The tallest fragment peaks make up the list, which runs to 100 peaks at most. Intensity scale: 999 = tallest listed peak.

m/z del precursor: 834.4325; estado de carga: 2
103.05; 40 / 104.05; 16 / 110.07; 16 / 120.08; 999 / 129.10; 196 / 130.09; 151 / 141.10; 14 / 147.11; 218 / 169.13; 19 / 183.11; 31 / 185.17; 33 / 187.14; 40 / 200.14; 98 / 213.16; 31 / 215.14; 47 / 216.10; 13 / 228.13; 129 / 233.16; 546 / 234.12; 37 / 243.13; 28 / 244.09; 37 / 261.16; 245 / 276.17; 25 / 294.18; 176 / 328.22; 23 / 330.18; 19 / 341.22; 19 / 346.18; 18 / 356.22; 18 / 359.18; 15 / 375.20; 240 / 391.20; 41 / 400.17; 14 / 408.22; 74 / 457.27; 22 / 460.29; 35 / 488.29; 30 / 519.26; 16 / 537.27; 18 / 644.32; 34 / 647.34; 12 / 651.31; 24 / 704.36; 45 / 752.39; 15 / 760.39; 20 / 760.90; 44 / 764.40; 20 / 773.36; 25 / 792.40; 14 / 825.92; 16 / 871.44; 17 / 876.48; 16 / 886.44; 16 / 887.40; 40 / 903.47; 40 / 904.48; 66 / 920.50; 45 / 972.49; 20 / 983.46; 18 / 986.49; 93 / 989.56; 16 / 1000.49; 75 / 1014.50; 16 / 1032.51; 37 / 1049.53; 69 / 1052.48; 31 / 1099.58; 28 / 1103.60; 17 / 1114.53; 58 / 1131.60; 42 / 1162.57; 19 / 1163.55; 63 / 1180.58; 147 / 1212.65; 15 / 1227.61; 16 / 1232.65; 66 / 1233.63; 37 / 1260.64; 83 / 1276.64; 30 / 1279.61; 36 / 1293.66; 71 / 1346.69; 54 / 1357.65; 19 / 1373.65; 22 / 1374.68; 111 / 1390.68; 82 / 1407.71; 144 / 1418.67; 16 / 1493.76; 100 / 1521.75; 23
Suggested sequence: FLNLMERLNENFK
Estimated confidence: firm, 99%
Mods: none | Elemental formula: C75H118N20O21S | Mass error: +0.2 ppm | Explained intensity: 81%
Marked peaks: 104.05 [imm. M], 120.08 [imm. F], 129.10 [y1-H2O], 130.09 [y1-NH3], 147.11 [y1], 200.14 [internal LN-CO], 216.10 [internal NE-CO], 228.13 [internal LN], 233.16 [a2], 244.09 [internal NE], 261.16 [b2], 276.17 [y2-H2O], 294.18 [y2], 341.22 [internal LNL], 359.18 [internal NLM], 375.20 [b3], 391.20 [y3-NH3], 408.22 [y3], 460.29 [a4], 488.29 [b4], 519.26 [y4-H2O], 537.27 [y4], 647.34 [y10^2], 651.31 [y5], 704.36 [y11^2], 760.90 [y12^2], 764.40 [y6], 825.92 [prec-NH3^2], 876.48 [a7], 903.47 [y7-NH3], 904.48 [b7], 920.50 [y7], 1032.51 [y8-NH3], 1049.53 [y8], 1103.60 [a9], 1131.60 [b9], 1162.57 [y9-H2O], 1163.55 [y9-NH3], 1180.58 [y9], 1232.65 [a10], 1260.64 [b10], 1276.64 [y10-NH3], 1293.66 [y10], 1346.69 [a11], 1357.65 [b11-NH3], 1374.68 [b11], 1390.68 [y11-NH3], 1407.71 [y11], 1493.76 [a12], 1521.75 [b12]

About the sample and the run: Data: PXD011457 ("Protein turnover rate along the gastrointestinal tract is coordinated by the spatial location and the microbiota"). Sample species: Mus musculus. Experimental condition: fraction: SAX fraction pH 3. Cleavage enzyme: trypsin. Ions fragmented via HCD.